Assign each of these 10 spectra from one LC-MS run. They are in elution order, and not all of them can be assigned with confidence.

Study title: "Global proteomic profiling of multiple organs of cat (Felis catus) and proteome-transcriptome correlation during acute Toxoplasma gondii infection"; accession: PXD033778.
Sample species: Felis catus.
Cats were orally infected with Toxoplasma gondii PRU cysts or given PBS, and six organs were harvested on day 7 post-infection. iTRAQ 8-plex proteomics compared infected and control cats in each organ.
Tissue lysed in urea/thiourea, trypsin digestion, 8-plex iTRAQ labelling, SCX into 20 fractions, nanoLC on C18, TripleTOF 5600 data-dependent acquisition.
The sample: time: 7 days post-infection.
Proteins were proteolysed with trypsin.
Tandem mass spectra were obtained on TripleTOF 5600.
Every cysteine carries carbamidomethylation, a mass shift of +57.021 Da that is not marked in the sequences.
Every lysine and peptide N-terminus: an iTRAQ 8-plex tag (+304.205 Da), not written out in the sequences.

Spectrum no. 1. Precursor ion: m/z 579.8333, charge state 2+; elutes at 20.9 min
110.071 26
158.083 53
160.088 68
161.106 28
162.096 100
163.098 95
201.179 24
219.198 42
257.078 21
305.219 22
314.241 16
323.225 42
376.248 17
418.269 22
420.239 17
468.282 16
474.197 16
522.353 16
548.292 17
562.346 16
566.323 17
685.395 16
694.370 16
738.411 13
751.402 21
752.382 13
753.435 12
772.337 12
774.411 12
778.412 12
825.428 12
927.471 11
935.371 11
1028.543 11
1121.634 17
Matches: no confident match
Neutral mass: 1157.652 Da

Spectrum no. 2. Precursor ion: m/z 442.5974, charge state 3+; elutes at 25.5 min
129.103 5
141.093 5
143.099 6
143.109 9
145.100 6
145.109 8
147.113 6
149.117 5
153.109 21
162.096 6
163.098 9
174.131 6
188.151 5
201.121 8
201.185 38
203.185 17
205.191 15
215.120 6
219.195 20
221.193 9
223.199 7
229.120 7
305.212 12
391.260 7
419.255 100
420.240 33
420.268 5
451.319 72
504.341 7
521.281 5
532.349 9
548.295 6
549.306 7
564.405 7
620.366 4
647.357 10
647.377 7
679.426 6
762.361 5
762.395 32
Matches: no reliable match
Neutral mass: 1324.770 Da

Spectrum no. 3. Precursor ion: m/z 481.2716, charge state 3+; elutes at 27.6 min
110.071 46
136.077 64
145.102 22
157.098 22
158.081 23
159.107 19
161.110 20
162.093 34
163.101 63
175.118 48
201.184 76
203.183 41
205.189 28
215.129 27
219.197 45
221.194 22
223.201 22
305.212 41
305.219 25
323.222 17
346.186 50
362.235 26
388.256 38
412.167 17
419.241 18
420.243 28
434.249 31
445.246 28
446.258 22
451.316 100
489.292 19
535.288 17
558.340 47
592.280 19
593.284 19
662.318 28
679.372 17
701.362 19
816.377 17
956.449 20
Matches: no reliable match
Neutral mass: 1440.793 Da

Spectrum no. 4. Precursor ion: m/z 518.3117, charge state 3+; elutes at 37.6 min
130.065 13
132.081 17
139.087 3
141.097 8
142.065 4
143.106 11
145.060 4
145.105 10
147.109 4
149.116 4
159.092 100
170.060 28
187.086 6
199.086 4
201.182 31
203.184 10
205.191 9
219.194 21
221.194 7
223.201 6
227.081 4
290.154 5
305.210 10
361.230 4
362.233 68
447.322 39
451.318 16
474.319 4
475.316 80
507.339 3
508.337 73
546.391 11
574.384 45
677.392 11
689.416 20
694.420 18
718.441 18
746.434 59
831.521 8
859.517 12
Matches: no peptide assigned
Neutral mass: 1551.913 Da

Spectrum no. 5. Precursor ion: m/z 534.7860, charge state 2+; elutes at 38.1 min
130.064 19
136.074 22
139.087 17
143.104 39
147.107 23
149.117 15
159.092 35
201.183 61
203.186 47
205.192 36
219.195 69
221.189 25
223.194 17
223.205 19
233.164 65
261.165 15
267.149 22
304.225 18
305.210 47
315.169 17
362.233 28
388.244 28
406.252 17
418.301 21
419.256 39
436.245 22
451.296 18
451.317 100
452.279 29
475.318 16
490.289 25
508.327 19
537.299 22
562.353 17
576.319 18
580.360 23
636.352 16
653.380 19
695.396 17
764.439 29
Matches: unidentified
Neutral mass: 1067.557 Da

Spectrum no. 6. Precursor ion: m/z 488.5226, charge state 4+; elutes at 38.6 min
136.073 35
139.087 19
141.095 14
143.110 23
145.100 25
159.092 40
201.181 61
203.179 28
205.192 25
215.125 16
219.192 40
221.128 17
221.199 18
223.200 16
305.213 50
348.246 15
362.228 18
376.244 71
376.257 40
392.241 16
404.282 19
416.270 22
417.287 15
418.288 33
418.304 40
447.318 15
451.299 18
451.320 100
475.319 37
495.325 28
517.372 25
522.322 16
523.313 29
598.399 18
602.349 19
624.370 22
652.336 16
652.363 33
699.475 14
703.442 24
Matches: no peptide assigned
Neutral mass: 1950.061 Da

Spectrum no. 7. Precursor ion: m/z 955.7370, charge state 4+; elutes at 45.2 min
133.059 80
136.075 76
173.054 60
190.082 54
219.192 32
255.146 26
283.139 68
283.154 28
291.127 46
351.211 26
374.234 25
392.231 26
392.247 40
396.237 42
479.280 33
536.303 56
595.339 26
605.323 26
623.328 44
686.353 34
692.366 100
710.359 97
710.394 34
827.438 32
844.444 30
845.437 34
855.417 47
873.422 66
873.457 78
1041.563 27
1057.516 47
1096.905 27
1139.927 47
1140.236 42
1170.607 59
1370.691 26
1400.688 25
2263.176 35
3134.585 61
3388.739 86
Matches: no peptide assigned
Neutral mass: 3818.919 Da

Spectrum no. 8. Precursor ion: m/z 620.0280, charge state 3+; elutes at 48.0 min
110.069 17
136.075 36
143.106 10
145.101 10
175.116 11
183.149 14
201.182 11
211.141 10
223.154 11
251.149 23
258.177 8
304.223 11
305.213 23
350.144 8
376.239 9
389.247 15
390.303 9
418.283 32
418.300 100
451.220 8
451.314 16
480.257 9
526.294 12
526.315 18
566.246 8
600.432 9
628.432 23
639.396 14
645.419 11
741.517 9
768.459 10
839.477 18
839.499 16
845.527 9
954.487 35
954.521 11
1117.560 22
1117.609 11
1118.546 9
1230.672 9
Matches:
  IPLLYDAEIHITR (high, 99%)
Monoisotopic mass: 1857.0667 Da | Backbone bonds with an ion: 9 of 12 | Protein match: VWFA domain-containing protein (ITGA2, A0ABI7XWL7) | Neutral mass: 1857.062 Da
Peaks accounted for: {"110.069": "imm. H", "136.075": "imm. Y", "175.116": "y1", "223.154": "int IH-28", "251.149": "int IH", "305.213": "cleaved tag", "389.247": "y3", "390.303": "a1", "418.300": "b1", "526.315": "y4", "600.432": "a3", "628.432": "b3", "639.396": "y5", "741.517": "b4", "839.477": "y7", "954.487": "y8", "1117.560": "y9", "1230.672": "y10"}

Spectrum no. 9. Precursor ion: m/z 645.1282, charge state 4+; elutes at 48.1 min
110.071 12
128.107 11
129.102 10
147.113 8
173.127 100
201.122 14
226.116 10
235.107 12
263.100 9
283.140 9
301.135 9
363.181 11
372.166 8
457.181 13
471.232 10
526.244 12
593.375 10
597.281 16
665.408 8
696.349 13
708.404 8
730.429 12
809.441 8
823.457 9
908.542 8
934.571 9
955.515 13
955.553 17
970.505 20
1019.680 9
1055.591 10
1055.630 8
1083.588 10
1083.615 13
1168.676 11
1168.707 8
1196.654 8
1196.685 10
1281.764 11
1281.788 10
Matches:
  YRAQLLEPSKSASSK (low, 40%)
  NYQVPAKIPELQNVSLR (very low, 10%)
  other (low, 50%)
Different peptides fit this precursor.
Neutral mass: 2576.484 Da
Peaks accounted for (best match): {"823.457": "b4", "1055.591": "b14-17^2", "1055.630": "y14^2"}

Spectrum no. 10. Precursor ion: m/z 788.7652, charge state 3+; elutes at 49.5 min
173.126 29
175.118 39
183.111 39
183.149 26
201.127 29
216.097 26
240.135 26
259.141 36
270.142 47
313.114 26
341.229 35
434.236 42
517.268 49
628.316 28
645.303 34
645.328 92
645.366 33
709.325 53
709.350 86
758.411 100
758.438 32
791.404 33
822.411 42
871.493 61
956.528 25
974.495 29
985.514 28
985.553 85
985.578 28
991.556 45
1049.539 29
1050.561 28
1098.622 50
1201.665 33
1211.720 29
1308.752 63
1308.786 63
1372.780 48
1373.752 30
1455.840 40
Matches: no peptide assigned
Neutral mass: 2363.274 Da